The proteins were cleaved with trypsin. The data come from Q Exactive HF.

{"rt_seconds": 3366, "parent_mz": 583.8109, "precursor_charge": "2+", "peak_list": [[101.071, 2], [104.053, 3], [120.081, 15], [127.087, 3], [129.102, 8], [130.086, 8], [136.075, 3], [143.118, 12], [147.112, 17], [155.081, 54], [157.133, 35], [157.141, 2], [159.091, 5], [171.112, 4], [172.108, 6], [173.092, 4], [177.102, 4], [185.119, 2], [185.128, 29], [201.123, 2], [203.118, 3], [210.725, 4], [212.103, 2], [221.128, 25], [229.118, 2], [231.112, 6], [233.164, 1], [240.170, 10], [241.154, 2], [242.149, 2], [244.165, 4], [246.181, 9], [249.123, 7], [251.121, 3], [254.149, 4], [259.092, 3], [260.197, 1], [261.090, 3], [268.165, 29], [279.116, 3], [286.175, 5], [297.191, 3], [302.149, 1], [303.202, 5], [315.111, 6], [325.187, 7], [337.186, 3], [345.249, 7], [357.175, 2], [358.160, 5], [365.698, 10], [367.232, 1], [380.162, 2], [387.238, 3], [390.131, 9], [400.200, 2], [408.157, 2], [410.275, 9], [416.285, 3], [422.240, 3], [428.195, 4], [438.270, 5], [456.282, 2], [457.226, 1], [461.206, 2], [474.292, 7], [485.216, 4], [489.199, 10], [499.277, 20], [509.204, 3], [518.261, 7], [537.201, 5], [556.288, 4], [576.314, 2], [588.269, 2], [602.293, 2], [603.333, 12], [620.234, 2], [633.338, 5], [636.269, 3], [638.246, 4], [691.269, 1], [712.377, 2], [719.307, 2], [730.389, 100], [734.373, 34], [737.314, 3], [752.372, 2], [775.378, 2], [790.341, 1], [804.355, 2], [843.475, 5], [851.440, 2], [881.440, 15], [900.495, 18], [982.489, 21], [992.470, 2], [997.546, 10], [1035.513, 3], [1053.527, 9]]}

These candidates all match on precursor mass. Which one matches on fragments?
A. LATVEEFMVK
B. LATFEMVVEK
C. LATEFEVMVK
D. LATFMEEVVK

The answer is D. Ion matches (b and y): 7 for A, 8 for B, 7 for C and 11 for D.

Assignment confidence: 0.99
Labelled peaks: 104.053 imm(M), 120.081 imm(F), 129.102 y(1)-H2O, 130.086 y(1)-NH3, 147.112 y(1), 157.133 a(2), 185.128 b(2), 246.181 y(2), 268.165 b(3)-H2O, 286.175 b(3), 345.249 y(3), 358.160 int(EEV), 380.162 int(TFM), 390.131 int(MEE), 408.157 int(FME), 456.282 y(4)-H2O, 457.226 int(EEVV), 474.292 y(4), 489.199 int(MEEV), 509.204 int(TFME), 518.261 y(9)-H2O 2+, 537.201 int(FMEE), 603.333 y(5), 734.373 y(6), 804.355 b(7)-H2O, 881.440 y(7), 982.489 y(8), 1035.513 y(9)-H2O, 1053.527 y(9)